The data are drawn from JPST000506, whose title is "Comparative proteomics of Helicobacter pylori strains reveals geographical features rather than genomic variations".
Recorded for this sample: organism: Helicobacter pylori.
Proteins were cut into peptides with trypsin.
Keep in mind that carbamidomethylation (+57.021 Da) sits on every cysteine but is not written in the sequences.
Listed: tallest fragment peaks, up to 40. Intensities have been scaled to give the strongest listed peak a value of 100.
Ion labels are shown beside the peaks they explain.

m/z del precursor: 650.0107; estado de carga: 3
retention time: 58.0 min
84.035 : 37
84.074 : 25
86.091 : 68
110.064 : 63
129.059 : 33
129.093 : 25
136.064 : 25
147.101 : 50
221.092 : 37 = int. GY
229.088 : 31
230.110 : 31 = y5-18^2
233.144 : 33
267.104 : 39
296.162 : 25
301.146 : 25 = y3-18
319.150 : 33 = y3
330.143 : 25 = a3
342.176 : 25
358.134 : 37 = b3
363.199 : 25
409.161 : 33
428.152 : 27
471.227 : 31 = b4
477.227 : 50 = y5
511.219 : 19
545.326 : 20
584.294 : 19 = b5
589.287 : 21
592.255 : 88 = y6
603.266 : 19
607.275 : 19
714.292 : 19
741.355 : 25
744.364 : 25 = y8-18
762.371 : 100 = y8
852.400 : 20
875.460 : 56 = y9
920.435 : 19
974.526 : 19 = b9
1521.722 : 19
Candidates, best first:
1. DNQLIGYGLVIGLN[Deamidated]GTGDK 0.99
Modifications: deamidation on N14
Calculated mass: 1946.9949 Da
Bonds covered: 9 of 18
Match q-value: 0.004
Organism: Helicobacter pylori
Stretches of unproven order: D1-Q3, G6-L9, G12-L13, G15-T16, G17-K19